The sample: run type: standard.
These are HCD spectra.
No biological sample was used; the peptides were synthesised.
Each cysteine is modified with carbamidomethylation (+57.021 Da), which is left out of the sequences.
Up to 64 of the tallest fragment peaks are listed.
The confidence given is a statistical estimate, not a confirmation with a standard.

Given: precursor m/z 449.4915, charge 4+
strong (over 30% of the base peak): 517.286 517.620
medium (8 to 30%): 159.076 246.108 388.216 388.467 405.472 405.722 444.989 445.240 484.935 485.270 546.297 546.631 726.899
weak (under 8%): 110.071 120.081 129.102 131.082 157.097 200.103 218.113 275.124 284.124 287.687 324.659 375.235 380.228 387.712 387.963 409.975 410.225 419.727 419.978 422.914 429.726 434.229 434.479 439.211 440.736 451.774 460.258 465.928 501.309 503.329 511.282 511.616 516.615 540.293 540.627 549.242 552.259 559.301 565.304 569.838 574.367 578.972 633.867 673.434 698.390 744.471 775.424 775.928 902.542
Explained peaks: y3+ at 375.235, y4+ at 503.329, y5+ at 574.367, y5++ at 287.687, y6+ at 673.434, y7+ at 744.471, y9+ at 902.542, y9++ at 451.774, y10++ at 501.309, y11++ at 569.838, y11+++ at 380.228, y13++ at 633.867, y13+++ at 422.914, y14++ at 698.390, y14+++ at 465.928, y15++ at 726.899, y15+++ at 484.935, y16++ at 775.424, y16+++ at 517.286, y16++++ at 388.216, y17+++ at 546.297, y17++++ at 409.975, y18+++ at 565.304, b2+ at 159.076, b3+ at 246.108, a2+ at 131.082, a3+ at 218.113, p-H2O++++ at 444.989, p-NH3++++ at 445.240, PGE internal at 284.124, PGEGAH internal at 549.242, Imm-H at 110.071, y16++++ isotope at 388.467, y17++++ isotope at 410.225, y15+++ isotope at 485.270, y16+++ isotope at 517.620, y17+++ isotope at 546.631, y16++ isotope at 775.928
First choice: TGSPGEGAHVSAAVAKTVR (0.99)
Mods: none
Elemental formula: C75H127N25O26
Calculated monoisotopic mass: 1793.9384 Da
Matched intensity: 82%
Bonds covered: 14 of 18
Residues whose order the peaks leave open: G7-A8, S11-A12, T17-R19